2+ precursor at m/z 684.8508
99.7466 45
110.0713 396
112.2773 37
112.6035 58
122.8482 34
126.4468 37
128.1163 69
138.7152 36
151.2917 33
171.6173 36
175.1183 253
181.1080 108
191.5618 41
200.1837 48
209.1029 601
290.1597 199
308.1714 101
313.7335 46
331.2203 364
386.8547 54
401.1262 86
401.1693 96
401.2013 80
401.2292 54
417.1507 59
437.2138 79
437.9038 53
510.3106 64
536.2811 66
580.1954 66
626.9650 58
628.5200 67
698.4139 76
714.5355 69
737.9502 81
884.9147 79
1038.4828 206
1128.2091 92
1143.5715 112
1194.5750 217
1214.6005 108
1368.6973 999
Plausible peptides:
  HAVEVTAQSDRR 99%
PTMs: none; Monoisotopic mass: 1367.6906 Da; Explained intensity: 71%; Bonds covered: 6 of 11; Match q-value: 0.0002; Taxon: Schistosoma mansoni; Precursor neutral mass: 1367.687 Da
Fragment annotation: {"110.0713": "imm H", "175.1183": "y1", "181.1080": "a2", "209.1029": "b2", "290.1597": "b3-H2O", "308.1714": "b3", "331.2203": "y2", "401.2013": "int(EVTA)", "437.2138": "b4", "536.2811": "b5", "1038.4828": "b10", "1143.5715": "y10-NH3", "1194.5750": "b11", "1214.6005": "y11-NH3", "1368.6973": "precursor"}

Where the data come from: The sample under study is from Schistosoma mansoni. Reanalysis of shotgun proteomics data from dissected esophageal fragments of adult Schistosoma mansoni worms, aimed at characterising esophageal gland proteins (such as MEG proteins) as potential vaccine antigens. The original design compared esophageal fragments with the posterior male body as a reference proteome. The sample: material: esophageal fragment of adult worm; time: adult, 45 days after mouse infection. The proteins underwent trypsin digestion. Acquisition instrument: Q Exactive HF.